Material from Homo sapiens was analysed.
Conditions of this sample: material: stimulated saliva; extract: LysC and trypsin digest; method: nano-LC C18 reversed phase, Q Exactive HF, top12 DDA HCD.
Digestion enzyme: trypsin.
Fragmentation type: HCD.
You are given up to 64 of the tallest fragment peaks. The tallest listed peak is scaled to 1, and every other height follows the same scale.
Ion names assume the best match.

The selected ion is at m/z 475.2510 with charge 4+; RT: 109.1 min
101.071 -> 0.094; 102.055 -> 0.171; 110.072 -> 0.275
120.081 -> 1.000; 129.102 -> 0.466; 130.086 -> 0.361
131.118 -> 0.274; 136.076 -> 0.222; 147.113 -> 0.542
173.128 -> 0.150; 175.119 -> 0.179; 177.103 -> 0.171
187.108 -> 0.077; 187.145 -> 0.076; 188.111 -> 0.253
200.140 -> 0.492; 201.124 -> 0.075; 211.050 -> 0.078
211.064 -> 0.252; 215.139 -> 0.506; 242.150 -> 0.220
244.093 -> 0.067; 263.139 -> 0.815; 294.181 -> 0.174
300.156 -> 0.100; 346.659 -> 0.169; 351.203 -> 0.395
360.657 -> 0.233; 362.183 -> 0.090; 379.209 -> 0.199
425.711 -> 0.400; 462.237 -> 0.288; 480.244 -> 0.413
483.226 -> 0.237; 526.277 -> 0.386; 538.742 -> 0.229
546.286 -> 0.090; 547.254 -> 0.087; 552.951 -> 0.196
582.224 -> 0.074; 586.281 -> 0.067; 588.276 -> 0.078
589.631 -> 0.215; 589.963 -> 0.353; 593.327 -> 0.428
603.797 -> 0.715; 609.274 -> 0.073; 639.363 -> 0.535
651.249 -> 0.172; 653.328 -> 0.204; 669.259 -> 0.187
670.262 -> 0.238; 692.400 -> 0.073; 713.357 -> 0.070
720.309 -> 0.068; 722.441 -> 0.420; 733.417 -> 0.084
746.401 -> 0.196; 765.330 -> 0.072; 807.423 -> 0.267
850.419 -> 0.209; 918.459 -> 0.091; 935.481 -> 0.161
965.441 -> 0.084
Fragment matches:
- 147.113: y1 +K
- 294.181: y2 +F
- 351.203: y3 +G
- 480.244: y4 +E
- 593.327: y5 +L
- 692.400: y6 +V
- 807.423: y7 +D
- 935.481: y8 +Q
- 552.951: y14^3
- 242.150: b2 +LQ
- 713.357: b6
- 850.419: b7 +H
- 425.711: b7^2
- 546.286: b9^2 +LQ
- 603.797: b10^2 +D
- 653.328: b11^2 +V
- 129.102: y1-18
- 130.086: y1-17
- 462.237: y4-18
- 918.459: y8-17
- 244.093: internal QD
- 300.156: internal LEG
- 101.071: immonium Q
- 102.055: immonium E
- 110.072: immonium H
- 120.081: immonium F
Best candidate: LQAERN[Deamidated]HLQDVLEGFK, 95%
Chemical formula: C83H132N24O27
Calculated mass: 1896.9694 Da
Error: +2.9 ppm
From protein: Keratin, type II cuticular Hb4 (KRT84, Q9NSB2)
Location: 235-250
Measured neutral mass: 1896.975 Da
Residues whose order the peaks leave open: L1-Q2, A3-N6
Probable second peptide in the scan: HNESNSILFFGR (3+), giving y1 175.119, y3 379.209, y4 526.277, b5 582.224, y5 639.363, b6 669.259